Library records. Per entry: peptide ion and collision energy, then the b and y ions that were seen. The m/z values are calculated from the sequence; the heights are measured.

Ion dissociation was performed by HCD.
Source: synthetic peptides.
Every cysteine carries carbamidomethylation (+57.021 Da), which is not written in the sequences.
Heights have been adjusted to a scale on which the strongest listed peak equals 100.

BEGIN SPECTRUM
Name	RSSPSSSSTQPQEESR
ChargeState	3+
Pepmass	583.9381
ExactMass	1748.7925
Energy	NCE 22
mass=262.151, height=3 (y2)
mass=331.172, height=3 (b3)
mass=345.164, height=3 (b7^2+)
mass=373.177, height=63 (y6^2+)
mass=388.680, height=3 (b8^2+)
mass=391.194, height=3 (y3)
mass=437.207, height=5 (y7^2+)
mass=439.204, height=7 (b9^2+)
mass=487.731, height=5 (y8^2+)
mass=503.233, height=17 (b10^2+)
mass=515.257, height=3 (b5)
mass=520.236, height=4 (y4)
mass=531.247, height=2 (y9^2+)
mass=551.760, height=1 (b11^2+)
mass=602.289, height=5 (b6)
mass=648.295, height=3 (y5)
mass=680.310, height=1 (b13^2+)
mass=689.321, height=10 (b7)
mass=745.348, height=100 (y6)
mass=776.353, height=13 (b8)
mass=873.406, height=8 (y7)
mass=877.401, height=6 (b9)
mass=974.454, height=3 (y8)
mass=1005.460, height=18 (b10)
END SPECTRUM

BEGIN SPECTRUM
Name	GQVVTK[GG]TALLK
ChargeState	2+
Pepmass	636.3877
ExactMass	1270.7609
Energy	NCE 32
mass=147.113, height=15 (y1)
mass=186.087, height=100 (b2)
mass=260.197, height=9 (y2)
mass=285.156, height=48 (b3)
mass=373.281, height=3 (y3)
mass=444.318, height=9 (y4)
mass=444.779, height=7 (y7^2+)
mass=494.313, height=8 (y8^2+)
mass=543.848, height=3 (y9^2+)
mass=545.366, height=12 (y5)
mass=787.504, height=22 (y6)
mass=888.551, height=76 (y7)
mass=987.620, height=78 (y8)
mass=1086.688, height=36 (y9)
END SPECTRUM

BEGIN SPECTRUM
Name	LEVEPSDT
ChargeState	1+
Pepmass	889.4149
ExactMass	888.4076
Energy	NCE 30
mass=235.092, height=4 (y2)
mass=243.134, height=33 (b2)
mass=322.124, height=6 (y3)
mass=342.202, height=16 (b3)
mass=419.177, height=100 (y4)
mass=471.245, height=8 (b4)
mass=548.220, height=4 (y5)
END SPECTRUM

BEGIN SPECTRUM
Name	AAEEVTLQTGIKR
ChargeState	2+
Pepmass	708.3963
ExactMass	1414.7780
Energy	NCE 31
mass=143.081, height=22 (b2)
mass=175.119, height=17 (y1)
mass=272.124, height=18 (b3)
mass=303.214, height=6 (y2)
mass=401.167, height=34 (b4)
mass=458.782, height=9 (y8^2+)
mass=473.319, height=9 (y4)
mass=500.235, height=11 (b5)
mass=508.317, height=5 (y9^2+)
mass=572.838, height=11 (y10^2+)
mass=574.367, height=27 (y5)
mass=601.283, height=6 (b6)
mass=637.359, height=26 (y11^2+)
mass=672.878, height=13 (y12^2+)
mass=702.426, height=34 (y6)
mass=714.367, height=4 (b7)
mass=815.510, height=38 (y7)
mass=916.557, height=100 (y8)
mass=943.473, height=4 (b9)
mass=1015.626, height=37 (y9)
mass=1144.668, height=20 (y10)
mass=1273.711, height=9 (y11)
END SPECTRUM

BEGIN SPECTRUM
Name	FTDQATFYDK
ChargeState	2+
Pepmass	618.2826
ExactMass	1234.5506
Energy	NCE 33
mass=147.113, height=30 (y1)
mass=249.123, height=59 (b2)
mass=262.140, height=50 (y2)
mass=364.150, height=9 (b3)
mass=425.203, height=66 (y3)
mass=492.209, height=5 (b4)
mass=563.246, height=7 (b5)
mass=572.271, height=57 (y4)
mass=664.294, height=3 (b6)
mass=673.319, height=62 (y5)
mass=744.356, height=74 (y6)
mass=872.415, height=31 (y7)
mass=987.442, height=100 (y8)
mass=1088.490, height=53 (y9)
END SPECTRUM

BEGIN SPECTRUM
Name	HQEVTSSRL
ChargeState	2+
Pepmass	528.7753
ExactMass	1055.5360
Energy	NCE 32
mass=132.102, height=1 (y1)
mass=266.125, height=50 (b2)
mass=288.203, height=1 (y2)
mass=375.235, height=3 (y3)
mass=395.167, height=9 (b3)
mass=460.246, height=3 (y8^2+)
mass=462.267, height=11 (y4)
mass=463.228, height=6 (b8^2+)
mass=494.236, height=5 (b4)
mass=563.315, height=30 (y5)
mass=595.283, height=2 (b5)
mass=662.383, height=34 (y6)
mass=791.426, height=100 (y7)
mass=919.484, height=92 (y8)
END SPECTRUM

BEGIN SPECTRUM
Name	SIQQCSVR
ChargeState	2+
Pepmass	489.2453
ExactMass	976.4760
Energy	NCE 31
mass=175.119, height=18 (y1)
mass=201.123, height=19 (b2)
mass=261.129, height=4 (y4^2+)
mass=274.187, height=10 (y2)
mass=329.182, height=5 (b3)
mass=361.219, height=23 (y3)
mass=389.187, height=7 (y6^2+)
mass=457.241, height=1 (b4)
mass=521.250, height=45 (y4)
mass=649.309, height=53 (y5)
mass=777.367, height=100 (y6)
END SPECTRUM

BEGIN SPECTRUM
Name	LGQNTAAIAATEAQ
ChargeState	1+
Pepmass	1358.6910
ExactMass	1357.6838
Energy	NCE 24
mass=413.214, height=2 (b4)
mass=448.204, height=3 (y4)
mass=514.262, height=3 (b5)
mass=519.241, height=3 (y5)
mass=585.299, height=10 (b6)
mass=590.278, height=12 (y6)
mass=656.336, height=42 (b7)
mass=703.362, height=27 (y7)
mass=769.420, height=100 (b8)
mass=774.399, height=27 (y8)
mass=840.457, height=74 (b9)
mass=845.436, height=9 (y9)
mass=911.495, height=77 (b10)
mass=946.484, height=5 (y10)
mass=1012.542, height=41 (b11)
mass=1060.527, height=4 (y11)
mass=1141.585, height=61 (b12)
mass=1188.585, height=4 (y12)
mass=1212.622, height=80 (b13)
END SPECTRUM

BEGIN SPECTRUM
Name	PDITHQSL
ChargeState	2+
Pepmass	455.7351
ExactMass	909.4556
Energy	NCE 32
mass=110.071, height=42 (immonium H)
mass=132.102, height=30 (y1)
mass=213.087, height=100 (b2)
mass=219.134, height=30 (y2)
mass=282.642, height=10 (b5^2+)
mass=326.171, height=16 (b3)
mass=346.672, height=62 (b6^2+)
mass=390.188, height=30 (b7^2+)
mass=427.219, height=12 (b4)
mass=484.251, height=64 (y4)
mass=564.278, height=42 (b5)
mass=585.299, height=33 (y5)
mass=692.336, height=10 (b6)
mass=698.383, height=23 (y6)
mass=779.368, height=7 (b7)
mass=813.410, height=60 (y7)
END SPECTRUM

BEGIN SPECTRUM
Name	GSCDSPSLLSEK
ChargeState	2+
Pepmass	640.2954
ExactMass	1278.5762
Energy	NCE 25
mass=145.061, height=9 (b2)
mass=147.113, height=8 (y1)
mass=276.155, height=7 (y2)
mass=305.091, height=11 (b3)
mass=363.187, height=47 (y3)
mass=387.224, height=2 (y7^2+)
mass=420.118, height=17 (b4)
mass=476.271, height=19 (y4)
mass=507.150, height=24 (b5)
mass=568.269, height=89 (y10^2+)
mass=589.356, height=6 (y5)
mass=611.785, height=9 (y11^2+)
mass=676.388, height=7 (y6)
mass=691.235, height=1 (b7)
mass=773.440, height=100 (y7)
mass=804.319, height=5 (b8)
mass=860.472, height=59 (y8)
mass=917.403, height=8 (b9)
mass=975.499, height=62 (y9)
mass=1004.435, height=2 (b10)
mass=1133.478, height=2 (b11)
mass=1135.530, height=12 (y10)
END SPECTRUM

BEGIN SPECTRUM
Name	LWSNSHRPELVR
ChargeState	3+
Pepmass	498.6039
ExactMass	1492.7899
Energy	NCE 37
mass=175.119, height=23 (y1)
mass=274.187, height=2 (y2)
mass=300.171, height=5 (b2)
mass=385.238, height=3 (y6^2+)
mass=387.271, height=6 (y3)
mass=453.767, height=6 (y7^2+)
mass=497.283, height=7 (y8^2+)
mass=554.305, height=10 (y9^2+)
mass=597.821, height=100 (y10^2+)
mass=613.367, height=22 (y5)
mass=690.860, height=44 (y11^2+)
END SPECTRUM

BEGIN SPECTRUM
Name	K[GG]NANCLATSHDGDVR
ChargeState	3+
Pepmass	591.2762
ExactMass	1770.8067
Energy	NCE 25
mass=175.119, height=2 (y1)
mass=274.187, height=88 (y2)
mass=349.664, height=4 (y6^2+)
mass=351.653, height=2 (b5^2+)
mass=357.188, height=7 (b2)
mass=393.180, height=6 (y7^2+)
mass=408.195, height=2 (b6^2+)
mass=428.225, height=5 (b3)
mass=443.704, height=9 (y8^2+)
mass=446.236, height=4 (y4)
mass=479.223, height=4 (y9^2+)
mass=494.237, height=2 (b8^2+)
mass=535.765, height=3 (y10^2+)
mass=542.268, height=2 (b4)
mass=561.263, height=10 (y5)
mass=606.283, height=2 (b10^2+)
mass=615.780, height=4 (y11^2+)
mass=663.796, height=4 (b11^2+)
mass=672.802, height=13 (y12^2+)
mass=698.322, height=8 (y6)
mass=702.299, height=6 (b5)
mass=708.320, height=40 (y13^2+)
mass=749.821, height=100 (b13^2+)
mass=765.342, height=22 (y14^2+)
mass=785.354, height=9 (y7)
mass=799.355, height=2 (b14^2+)
mass=815.383, height=4 (b6)
mass=886.401, height=15 (y8)
mass=957.438, height=8 (y9)
mass=987.468, height=2 (b8)
mass=1070.522, height=2 (y10)
mass=1074.500, height=2 (b9)
END SPECTRUM

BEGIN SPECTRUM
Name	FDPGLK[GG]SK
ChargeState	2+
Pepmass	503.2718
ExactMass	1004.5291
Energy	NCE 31
mass=147.113, height=2 (y1)
mass=234.145, height=3 (y2)
mass=263.103, height=11 (b2)
mass=372.224, height=100 (y6^2+)
mass=429.738, height=2 (y7^2+)
mass=476.283, height=9 (y3)
mass=589.367, height=6 (y4)
mass=646.388, height=21 (y5)
mass=743.441, height=47 (y6)
mass=858.468, height=2 (y7)
END SPECTRUM

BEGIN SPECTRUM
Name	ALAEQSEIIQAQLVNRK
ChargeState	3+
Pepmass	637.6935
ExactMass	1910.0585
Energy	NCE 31
mass=147.113, height=10 (y1)
mass=185.128, height=41 (b2)
mass=256.166, height=11 (b3)
mass=385.208, height=3 (b4)
mass=417.257, height=7 (y3)
mass=478.785, height=5 (y8^2+)
mass=513.267, height=3 (b5)
mass=516.325, height=8 (y4)
mass=535.327, height=7 (y9^2+)
mass=591.870, height=8 (y10^2+)
mass=629.409, height=8 (y5)
mass=656.391, height=8 (y11^2+)
mass=699.907, height=41 (y12^2+)
mass=757.468, height=8 (y6)
mass=763.936, height=36 (y13^2+)
mass=828.457, height=40 (y14^2+)
mass=842.425, height=4 (b8)
mass=863.976, height=100 (y15^2+)
mass=920.518, height=4 (y16^2+)
mass=956.564, height=23 (y8)
mass=1069.648, height=19 (y9)
mass=1182.732, height=4 (y10)
END SPECTRUM